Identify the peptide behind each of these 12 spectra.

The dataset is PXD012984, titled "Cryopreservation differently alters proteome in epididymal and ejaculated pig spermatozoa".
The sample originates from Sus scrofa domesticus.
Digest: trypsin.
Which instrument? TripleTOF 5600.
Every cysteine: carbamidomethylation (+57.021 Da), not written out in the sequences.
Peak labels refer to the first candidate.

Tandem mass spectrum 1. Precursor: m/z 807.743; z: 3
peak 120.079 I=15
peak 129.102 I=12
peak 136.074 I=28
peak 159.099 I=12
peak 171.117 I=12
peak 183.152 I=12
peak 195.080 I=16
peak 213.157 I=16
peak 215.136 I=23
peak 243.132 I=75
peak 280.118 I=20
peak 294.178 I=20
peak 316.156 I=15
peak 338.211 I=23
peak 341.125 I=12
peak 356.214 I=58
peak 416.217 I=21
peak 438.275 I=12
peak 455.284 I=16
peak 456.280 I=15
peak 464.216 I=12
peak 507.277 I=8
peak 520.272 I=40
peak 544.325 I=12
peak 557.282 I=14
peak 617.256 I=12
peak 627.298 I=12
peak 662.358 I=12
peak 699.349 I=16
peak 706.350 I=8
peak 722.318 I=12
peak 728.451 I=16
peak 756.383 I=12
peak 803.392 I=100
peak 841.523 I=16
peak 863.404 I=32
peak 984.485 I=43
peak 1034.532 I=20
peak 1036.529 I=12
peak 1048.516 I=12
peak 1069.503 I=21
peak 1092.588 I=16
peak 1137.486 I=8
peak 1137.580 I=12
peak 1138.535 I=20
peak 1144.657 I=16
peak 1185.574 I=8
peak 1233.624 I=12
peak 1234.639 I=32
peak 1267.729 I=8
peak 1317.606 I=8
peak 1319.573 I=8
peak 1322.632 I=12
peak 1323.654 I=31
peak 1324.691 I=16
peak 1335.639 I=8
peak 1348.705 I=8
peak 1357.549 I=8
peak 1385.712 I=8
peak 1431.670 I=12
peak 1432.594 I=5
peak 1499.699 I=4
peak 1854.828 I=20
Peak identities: 120.079 F immonium; 129.102 y1-H2O+; 215.136 a2+; 243.132 b2+; 294.178 y2+; 316.156 y5-H2O++; 338.211 b3-H2O+; 356.214 b3+; 455.284 b4+; 520.272 y4+; 706.350 y6+; 803.392 y7+; 1069.503 y9+; 1137.580 y21-H2O++; 1322.632 y12+
Best candidate: ELLVLELSDSPGVHEPGEPEFK (prob. 90%)
Molecular formula: C109H169N25O37
Monoisotopic mass: 2420.2111 Da
Precursor neutral mass: 2420.207 Da

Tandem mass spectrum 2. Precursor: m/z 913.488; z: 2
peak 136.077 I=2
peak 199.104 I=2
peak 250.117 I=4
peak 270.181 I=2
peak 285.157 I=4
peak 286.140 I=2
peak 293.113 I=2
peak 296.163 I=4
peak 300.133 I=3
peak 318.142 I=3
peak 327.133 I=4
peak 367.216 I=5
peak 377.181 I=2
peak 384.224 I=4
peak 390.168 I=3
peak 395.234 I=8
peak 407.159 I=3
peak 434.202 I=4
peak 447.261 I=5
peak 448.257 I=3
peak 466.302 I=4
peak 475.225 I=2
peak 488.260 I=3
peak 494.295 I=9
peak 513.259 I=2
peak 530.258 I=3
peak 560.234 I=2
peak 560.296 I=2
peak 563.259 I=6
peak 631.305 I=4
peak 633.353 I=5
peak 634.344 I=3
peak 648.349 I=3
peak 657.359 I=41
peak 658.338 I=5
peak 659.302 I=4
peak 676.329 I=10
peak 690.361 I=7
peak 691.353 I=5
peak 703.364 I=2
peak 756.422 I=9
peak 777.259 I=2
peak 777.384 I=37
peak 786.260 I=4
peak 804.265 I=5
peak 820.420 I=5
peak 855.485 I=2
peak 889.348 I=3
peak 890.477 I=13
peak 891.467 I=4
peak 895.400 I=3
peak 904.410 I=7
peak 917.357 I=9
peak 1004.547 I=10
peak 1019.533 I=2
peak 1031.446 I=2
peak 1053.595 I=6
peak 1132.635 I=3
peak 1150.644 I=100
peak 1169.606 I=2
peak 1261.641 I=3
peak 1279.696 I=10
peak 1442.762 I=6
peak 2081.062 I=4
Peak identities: 136.077 Y immonium; 270.181 b3+; 285.157 int GIN; 286.140 int GDL; 293.113 int YE; 327.133 int PGGD; 384.224 b4+; 390.168 int YEP; 407.159 int NYE; 494.295 int PPTVV; 530.258 b5-NH3+; 560.296 y6+; 657.359 y7+; 659.302 b6-NH3+; 676.329 b6+; 756.422 y8+; 855.485 y9+; 1053.595 y11+; 1132.635 y12-H2O+; 1150.644 y12+; 1169.606 b11+; 1279.696 y13+; 1442.762 y14+
Best candidate: VGINYEPPTVVPGGDLAK (prob. 99%)
Molecular formula: C83H132N20O26
Monoisotopic mass: 1824.9622 Da
Precursor neutral mass: 1824.961 Da

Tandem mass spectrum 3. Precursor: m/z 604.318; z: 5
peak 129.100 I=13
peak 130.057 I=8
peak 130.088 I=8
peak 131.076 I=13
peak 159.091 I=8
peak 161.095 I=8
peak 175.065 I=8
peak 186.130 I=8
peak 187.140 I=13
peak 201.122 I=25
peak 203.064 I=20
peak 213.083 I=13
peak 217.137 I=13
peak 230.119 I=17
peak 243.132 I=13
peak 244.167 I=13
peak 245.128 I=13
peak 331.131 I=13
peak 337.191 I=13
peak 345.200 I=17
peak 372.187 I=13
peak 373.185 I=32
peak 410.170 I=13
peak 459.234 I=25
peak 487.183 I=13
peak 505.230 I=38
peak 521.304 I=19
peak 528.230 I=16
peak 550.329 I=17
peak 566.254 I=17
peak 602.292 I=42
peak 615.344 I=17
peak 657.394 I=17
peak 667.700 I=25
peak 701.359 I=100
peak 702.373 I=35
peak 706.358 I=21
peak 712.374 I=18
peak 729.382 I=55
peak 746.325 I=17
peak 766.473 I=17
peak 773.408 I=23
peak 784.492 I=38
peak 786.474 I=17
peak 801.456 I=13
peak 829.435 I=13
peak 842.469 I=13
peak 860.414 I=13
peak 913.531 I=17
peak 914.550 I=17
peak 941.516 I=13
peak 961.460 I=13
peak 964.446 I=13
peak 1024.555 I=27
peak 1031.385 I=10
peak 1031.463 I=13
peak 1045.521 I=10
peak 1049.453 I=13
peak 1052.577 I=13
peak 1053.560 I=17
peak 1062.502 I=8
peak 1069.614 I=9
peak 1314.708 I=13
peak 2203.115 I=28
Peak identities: 130.088 y1-NH3+; 159.091 W immonium; 244.167 y2+; 372.187 int EGGK; 373.185 b3-NH3+; 505.230 b4+; 602.292 b5+; 615.344 y6+; 701.359 b6+; 712.374 y7-NH3+; 729.382 y7+; 842.469 y8+; 1045.521 y18++; 1052.577 y10-NH3+; 1069.614 y10+
Best candidate: KFNDPVVQSDM[Oxidation]KLWPFQVINEGGKPK (prob. 90%)
Molecular formula: C138H213N35O39S
Monoisotopic mass: 3016.5481 Da
Precursor neutral mass: 3016.554 Da

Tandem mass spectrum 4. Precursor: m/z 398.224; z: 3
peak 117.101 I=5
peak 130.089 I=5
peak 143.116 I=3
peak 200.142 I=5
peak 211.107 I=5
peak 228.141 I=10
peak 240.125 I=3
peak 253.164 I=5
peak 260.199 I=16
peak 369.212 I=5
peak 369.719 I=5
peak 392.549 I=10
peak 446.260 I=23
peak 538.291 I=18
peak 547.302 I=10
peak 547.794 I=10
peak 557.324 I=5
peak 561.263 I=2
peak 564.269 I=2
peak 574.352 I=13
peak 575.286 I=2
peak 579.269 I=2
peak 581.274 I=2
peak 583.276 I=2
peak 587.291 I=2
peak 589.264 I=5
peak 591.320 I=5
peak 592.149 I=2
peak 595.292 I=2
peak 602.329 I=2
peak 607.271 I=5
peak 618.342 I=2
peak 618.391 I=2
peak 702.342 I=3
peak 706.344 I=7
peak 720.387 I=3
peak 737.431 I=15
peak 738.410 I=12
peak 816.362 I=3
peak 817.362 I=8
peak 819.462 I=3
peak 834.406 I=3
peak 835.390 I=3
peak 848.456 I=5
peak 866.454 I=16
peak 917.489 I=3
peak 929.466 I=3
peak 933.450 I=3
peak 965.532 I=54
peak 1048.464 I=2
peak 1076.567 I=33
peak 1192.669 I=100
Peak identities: 200.142 a2+; 211.107 b2-NH3+; 260.199 y2+; 369.212 y6++; 392.549 precursor-NH3+++; 446.260 y4+; 538.291 y9-H2O++; 547.302 y9++; 557.324 y5-NH3+; 574.352 y5+; 720.387 y6-NH3+; 737.431 y6+; 848.456 y7-H2O+; 866.454 y7+; 933.450 b8+; 965.532 y8+; 1076.567 y9-NH3+
Best candidate: VQVEYKGEIK (prob. 99%)
Molecular formula: C54H89N13O17
Monoisotopic mass: 1191.6499 Da
Precursor neutral mass: 1191.650 Da

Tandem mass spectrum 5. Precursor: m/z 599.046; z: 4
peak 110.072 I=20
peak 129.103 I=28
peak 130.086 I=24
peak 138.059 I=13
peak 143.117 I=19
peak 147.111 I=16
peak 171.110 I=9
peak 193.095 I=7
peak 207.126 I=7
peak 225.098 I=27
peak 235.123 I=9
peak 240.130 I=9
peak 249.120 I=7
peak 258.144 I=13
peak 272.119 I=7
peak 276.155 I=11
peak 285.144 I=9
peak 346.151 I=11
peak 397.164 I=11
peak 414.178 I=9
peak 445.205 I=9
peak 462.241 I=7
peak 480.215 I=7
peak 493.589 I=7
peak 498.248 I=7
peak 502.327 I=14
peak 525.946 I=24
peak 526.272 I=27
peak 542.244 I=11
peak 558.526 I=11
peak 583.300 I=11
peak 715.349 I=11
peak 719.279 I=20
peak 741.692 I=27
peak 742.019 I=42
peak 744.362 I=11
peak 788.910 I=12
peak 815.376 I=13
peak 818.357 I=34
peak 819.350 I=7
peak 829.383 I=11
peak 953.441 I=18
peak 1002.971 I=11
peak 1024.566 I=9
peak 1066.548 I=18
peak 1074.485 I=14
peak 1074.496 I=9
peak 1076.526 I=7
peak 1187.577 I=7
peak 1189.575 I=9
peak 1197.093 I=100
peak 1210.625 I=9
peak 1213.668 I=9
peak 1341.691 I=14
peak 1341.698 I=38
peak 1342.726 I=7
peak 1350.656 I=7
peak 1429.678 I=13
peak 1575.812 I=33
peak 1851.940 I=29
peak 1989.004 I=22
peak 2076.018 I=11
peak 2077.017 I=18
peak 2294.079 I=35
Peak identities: 110.072 H immonium; 129.103 y1-H2O+; 130.086 y1-NH3+; 143.117 a2+; 147.111 y1+; 171.110 b2+; 258.144 y2-H2O+; 276.155 y2+; 414.178 int HFE; 493.589 y11+++; 502.327 y4+; 525.946 y12+++; 542.244 b5+; 741.692 y17+++; 818.357 b7+; 1002.971 b16++; 1197.093 precursor++; 1341.698 y10+; 1575.812 y12+; 1851.940 y14+; 1989.004 y15+; 2076.018 y16+; 2077.017 y16+ M+1; 2294.079 y18+
Best candidate: VAM[Oxidation]SHFEPHEYIRYDLLEK (prob. 99%)
Molecular formula: C109H161N27O32S
Monoisotopic mass: 2392.1522 Da
Precursor neutral mass: 2392.155 Da

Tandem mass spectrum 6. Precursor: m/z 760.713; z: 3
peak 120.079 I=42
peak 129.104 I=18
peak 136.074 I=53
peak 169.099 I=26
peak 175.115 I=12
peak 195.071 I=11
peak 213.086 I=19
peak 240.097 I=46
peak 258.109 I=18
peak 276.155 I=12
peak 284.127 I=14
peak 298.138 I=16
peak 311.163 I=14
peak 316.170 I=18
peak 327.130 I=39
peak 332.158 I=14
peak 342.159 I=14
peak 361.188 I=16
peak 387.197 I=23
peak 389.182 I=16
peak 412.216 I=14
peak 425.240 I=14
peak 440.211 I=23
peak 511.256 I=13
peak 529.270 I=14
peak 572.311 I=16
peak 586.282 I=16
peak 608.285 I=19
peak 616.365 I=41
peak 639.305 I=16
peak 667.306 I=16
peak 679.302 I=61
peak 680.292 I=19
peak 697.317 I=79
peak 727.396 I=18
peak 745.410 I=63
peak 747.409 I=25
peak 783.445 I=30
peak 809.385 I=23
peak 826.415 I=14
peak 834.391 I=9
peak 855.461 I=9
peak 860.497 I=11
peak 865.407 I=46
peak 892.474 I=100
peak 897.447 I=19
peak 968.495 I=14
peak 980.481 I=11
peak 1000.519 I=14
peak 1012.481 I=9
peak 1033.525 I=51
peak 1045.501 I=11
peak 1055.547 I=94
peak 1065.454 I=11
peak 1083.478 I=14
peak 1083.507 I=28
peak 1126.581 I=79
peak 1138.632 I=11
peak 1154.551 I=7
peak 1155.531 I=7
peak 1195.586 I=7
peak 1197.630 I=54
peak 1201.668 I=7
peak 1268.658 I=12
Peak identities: 120.079 F immonium; 129.104 y1-H2O+; 136.074 Y immonium; 169.099 int PA; 213.086 int PD; 240.097 b2-H2O+; 258.109 b2+; 276.155 y2+; 327.130 int PDN; 361.188 int AFAA; 616.365 y5+; 679.302 b6-H2O+; 680.292 b6-NH3+; 697.317 b6+; 727.396 y6-H2O+; 745.410 y6+; 865.407 b8+; 892.474 y7+; 1012.481 b9+; 1055.547 y8+; 1083.507 b10+; 1126.581 y9+; 1154.551 b11+; 1197.630 y10+; 1268.658 y11+
Best candidate: EQPDNIPAFAAAYFENLLEK (prob. 99%)
Molecular formula: C105H154N24O33
Monoisotopic mass: 2279.1110 Da
Precursor neutral mass: 2279.117 Da

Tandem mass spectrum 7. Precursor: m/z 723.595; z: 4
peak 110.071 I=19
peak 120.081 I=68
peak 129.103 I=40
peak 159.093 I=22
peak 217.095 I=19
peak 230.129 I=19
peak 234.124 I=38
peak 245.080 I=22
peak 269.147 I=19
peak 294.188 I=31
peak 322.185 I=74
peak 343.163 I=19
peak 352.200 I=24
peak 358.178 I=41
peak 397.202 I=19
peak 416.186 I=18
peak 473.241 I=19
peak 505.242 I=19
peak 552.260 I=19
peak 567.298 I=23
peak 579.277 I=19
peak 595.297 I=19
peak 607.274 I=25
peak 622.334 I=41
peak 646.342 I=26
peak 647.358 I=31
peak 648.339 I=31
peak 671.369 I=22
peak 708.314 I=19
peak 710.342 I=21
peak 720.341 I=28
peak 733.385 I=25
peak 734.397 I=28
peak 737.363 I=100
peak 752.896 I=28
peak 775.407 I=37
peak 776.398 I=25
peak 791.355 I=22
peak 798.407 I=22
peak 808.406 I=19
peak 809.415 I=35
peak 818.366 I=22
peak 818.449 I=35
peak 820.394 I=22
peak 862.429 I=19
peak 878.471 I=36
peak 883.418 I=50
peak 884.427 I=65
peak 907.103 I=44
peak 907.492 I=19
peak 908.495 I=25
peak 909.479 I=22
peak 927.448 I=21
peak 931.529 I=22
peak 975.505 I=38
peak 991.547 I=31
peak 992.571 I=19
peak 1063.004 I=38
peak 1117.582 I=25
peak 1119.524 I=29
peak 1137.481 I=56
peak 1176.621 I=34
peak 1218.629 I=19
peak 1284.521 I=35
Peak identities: 110.071 H immonium; 120.081 F immonium; 129.103 y1-H2O+; 552.260 y4+; 752.896 y12++; 798.407 y6+; 883.418 y23+++; 907.103 y24+++; 1063.004 y18++; 1119.524 y19++
Best candidate: ATAGDTHLGGEDFDNRLVSHFVEEFK (prob. 90%)
Molecular formula: C127H187N35O43
Monoisotopic mass: 2890.3522 Da
Precursor neutral mass: 2890.351 Da

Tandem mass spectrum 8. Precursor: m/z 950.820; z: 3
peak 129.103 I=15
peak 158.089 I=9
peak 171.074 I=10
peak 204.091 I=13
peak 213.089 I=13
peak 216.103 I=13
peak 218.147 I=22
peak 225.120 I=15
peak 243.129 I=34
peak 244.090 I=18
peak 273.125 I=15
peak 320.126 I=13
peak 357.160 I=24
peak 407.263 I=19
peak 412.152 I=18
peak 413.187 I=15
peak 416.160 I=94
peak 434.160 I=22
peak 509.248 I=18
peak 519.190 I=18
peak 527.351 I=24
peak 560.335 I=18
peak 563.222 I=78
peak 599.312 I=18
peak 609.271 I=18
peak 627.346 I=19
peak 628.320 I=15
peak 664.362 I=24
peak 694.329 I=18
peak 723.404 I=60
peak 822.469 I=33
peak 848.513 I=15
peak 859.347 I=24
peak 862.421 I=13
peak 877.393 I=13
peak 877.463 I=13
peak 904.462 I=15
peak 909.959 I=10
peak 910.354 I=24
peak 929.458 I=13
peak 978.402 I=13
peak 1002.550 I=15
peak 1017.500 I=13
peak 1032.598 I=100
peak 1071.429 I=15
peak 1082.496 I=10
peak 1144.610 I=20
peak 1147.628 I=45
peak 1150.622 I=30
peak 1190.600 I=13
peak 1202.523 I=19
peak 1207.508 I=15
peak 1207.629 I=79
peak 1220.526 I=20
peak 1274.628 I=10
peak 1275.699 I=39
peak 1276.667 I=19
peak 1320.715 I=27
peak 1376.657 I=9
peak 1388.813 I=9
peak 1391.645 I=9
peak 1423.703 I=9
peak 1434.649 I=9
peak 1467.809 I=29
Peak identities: 519.190 b5+; 560.335 y5+; 723.404 y6+; 822.469 y7+; 859.347 b9-H2O+; 978.402 b10+; 1032.598 y9+; 1147.628 y10+; 1202.523 b12-H2O+; 1220.526 b12+; 1275.699 y11+
Best candidate: DMGSQASTVTEILELQDPLVYTAIQK (prob. 90%)
Molecular formula: C124H204N30O44S
Monoisotopic mass: 2849.4368 Da
Precursor neutral mass: 2849.438 Da

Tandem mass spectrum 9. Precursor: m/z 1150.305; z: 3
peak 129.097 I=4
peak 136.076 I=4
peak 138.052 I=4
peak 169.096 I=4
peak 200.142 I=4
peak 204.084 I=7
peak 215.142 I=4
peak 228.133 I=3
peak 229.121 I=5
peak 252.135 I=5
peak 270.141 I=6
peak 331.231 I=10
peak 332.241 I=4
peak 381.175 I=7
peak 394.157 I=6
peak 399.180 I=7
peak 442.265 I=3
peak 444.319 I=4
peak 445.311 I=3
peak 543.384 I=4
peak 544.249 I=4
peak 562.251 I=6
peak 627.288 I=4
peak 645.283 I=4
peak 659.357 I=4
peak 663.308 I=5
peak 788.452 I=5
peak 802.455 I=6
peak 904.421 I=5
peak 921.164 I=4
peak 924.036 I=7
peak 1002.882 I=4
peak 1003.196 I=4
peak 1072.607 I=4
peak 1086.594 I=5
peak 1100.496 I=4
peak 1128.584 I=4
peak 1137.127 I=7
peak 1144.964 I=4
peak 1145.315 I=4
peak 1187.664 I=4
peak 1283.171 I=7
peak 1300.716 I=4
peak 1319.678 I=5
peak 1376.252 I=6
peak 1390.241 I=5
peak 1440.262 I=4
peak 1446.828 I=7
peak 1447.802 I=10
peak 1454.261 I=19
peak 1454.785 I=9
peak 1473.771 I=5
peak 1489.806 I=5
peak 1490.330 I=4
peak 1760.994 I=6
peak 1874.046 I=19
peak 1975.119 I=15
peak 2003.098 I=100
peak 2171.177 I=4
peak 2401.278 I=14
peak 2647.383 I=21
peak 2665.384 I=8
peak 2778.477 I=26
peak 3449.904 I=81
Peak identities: 136.076 Y immonium; 169.096 int PA; 228.133 int QV; 229.121 b2+; 331.231 y3+; 442.265 int TIQV; 444.319 y4+; 543.384 y5+; 562.251 int PATEY; 659.357 b12++; 1300.716 b12-NH3+; 1446.828 y13+; 1489.806 b14+; 1760.994 b17+; 1874.046 b18+; 2003.098 b19+; 2171.177 b21+; 2401.278 b23+; 2647.383 b25-H2O+; 2665.384 b25+; 2778.477 b26+
Best candidate: EVVPRPRPGVTEATITGLEPATEYTIQVIALK (prob. 90%)
Molecular formula: C155H258N40O48
Monoisotopic mass: 3447.8977 Da
Precursor neutral mass: 3447.893 Da

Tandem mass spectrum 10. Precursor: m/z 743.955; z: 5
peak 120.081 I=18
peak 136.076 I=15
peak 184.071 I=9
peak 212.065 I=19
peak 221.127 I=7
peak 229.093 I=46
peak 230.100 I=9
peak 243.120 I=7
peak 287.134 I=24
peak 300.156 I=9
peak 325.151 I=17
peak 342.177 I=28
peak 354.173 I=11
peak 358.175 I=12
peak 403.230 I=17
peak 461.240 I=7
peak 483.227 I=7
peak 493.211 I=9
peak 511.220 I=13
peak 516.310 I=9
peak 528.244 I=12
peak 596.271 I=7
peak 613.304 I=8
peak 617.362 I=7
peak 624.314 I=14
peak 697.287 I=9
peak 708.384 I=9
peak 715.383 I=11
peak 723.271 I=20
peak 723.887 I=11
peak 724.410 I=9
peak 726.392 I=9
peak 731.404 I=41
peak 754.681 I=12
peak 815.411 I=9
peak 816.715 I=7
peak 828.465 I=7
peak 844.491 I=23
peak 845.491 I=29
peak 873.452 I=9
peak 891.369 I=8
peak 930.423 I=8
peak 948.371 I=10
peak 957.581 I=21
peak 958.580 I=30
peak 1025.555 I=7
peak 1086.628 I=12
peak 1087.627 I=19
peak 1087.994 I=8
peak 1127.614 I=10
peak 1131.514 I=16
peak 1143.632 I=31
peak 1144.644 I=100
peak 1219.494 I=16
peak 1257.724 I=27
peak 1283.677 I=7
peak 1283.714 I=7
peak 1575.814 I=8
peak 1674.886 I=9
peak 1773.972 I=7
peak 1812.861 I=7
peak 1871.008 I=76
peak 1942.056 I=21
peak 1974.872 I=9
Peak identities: 120.081 F immonium; 596.271 b6-NH3+; 613.304 b6+; 697.287 y6+; 708.384 b7-H2O+; 726.392 b7+; 754.681 y21+++; 816.715 y23+++; 873.452 b8+; 891.369 y8+; 930.423 y17++; 1087.994 y20++; 1131.514 y21++; 1219.494 y11+; 1974.872 y18+
Best candidate: AGLQNELFFTFSVSSLDTEKGPKPCAGHSCESSK (prob. 90%)
Molecular formula: C160H247N43O55S2
Monoisotopic mass: 3714.7294 Da
Precursor neutral mass: 3714.739 Da

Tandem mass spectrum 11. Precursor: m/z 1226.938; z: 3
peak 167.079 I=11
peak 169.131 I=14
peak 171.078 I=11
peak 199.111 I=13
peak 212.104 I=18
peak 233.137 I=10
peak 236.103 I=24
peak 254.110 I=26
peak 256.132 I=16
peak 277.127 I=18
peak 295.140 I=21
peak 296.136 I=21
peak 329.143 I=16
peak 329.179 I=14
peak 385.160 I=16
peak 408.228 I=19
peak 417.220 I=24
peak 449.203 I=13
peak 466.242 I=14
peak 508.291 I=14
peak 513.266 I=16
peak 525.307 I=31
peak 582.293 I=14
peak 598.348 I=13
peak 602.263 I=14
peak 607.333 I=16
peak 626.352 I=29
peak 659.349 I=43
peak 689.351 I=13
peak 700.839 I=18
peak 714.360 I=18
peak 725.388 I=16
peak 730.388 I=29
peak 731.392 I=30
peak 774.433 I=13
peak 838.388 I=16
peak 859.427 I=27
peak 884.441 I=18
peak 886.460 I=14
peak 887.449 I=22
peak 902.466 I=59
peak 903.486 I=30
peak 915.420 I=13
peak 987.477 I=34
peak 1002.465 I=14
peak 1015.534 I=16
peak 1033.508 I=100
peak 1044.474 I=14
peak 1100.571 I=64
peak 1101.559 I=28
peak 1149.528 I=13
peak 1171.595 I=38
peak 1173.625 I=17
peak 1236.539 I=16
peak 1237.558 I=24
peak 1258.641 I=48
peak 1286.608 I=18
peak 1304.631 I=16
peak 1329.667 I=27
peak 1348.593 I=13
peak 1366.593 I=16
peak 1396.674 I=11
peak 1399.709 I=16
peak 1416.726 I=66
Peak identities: 199.111 b2+; 256.132 int PAS; 329.143 int QEA; 417.220 y4+; 513.266 b5+; 525.307 int PVSQI; 626.352 b6+; 659.349 y6+; 730.388 y7+; 859.427 y8+; 884.441 b8-H2O+; 902.466 b8+; 987.477 y9+; 1033.508 b9+; 1100.571 y10+; 1171.595 y11+; 1258.641 y12+; 1286.608 b12-H2O+; 1304.631 b12+; 1329.667 y13+; 1399.709 b13-H2O+; 1416.726 y14+
Best candidate: TPVSQIFEMPSSLLGSTMPASTSASALQEALENAGR (prob. 90%)
Molecular formula: C156H256N42O56S2
Monoisotopic mass: 3677.7917 Da
Precursor neutral mass: 3677.792 Da

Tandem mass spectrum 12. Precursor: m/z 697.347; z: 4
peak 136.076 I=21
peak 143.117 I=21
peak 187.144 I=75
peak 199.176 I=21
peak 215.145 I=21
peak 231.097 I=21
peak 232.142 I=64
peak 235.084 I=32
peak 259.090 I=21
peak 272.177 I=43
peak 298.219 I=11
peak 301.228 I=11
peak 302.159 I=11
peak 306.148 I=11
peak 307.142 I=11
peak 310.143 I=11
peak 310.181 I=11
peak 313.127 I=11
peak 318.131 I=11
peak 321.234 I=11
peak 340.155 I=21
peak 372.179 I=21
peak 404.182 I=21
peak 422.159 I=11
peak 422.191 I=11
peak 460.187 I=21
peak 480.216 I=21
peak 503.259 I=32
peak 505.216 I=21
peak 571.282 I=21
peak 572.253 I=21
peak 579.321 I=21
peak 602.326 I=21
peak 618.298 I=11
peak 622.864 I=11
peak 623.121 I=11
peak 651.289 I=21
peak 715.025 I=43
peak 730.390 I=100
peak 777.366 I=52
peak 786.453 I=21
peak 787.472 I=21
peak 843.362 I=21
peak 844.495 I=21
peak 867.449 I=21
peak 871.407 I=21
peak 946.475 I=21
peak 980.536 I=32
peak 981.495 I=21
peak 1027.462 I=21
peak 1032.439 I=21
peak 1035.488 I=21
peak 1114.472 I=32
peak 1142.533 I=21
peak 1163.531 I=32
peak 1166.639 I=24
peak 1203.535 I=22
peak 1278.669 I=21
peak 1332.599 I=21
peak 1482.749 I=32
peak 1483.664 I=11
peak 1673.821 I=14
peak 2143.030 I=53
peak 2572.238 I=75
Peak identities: 187.144 a2+; 232.142 y2+; 404.182 y4+; 503.259 y5+; 602.326 y6+; 715.025 y18+++; 730.390 y7+; 867.449 y8+; 871.407 b24+++; 980.536 y9+; 2143.030 y18+; 2572.238 y23+
Best candidate: TLGSVGEPINHEAWEWLHQVVGDGR (prob. 90%)
Molecular formula: C124H184N36O38
Monoisotopic mass: 2785.3572 Da
Precursor neutral mass: 2785.359 Da